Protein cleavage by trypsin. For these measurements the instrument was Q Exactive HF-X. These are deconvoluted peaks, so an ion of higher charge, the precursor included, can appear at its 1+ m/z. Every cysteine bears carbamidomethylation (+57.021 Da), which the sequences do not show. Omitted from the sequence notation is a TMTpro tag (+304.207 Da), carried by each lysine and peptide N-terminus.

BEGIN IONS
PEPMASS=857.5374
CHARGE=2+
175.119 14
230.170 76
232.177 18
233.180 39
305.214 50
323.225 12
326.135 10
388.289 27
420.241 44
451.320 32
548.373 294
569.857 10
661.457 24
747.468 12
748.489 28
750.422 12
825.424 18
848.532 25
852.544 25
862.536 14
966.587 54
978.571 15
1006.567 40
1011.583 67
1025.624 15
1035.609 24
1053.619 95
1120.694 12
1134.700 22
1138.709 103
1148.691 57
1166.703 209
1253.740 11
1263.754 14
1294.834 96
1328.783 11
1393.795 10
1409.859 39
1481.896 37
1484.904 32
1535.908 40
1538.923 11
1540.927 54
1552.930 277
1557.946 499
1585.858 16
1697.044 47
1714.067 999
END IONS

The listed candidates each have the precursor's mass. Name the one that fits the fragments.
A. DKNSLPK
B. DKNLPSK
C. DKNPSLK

Choose A, DKNSLPK.

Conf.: near certain
Peak assignments:
  305.21 intact tag
  420.24 b1
  451.32 y1
  548.37 y2
  661.46 y3
  747.47 internal KNSL
  748.49 y4
  848.53 p-H2O²⁺
  852.54 b2
  862.54 y5
  966.59 b3
  1025.62 a4
  1035.61 b4-H2O
  1053.62 b4
  1138.71 a5
  1148.69 b5-H2O
  1166.70 b5
  1263.75 b6
  1294.83 y6
  1714.07 p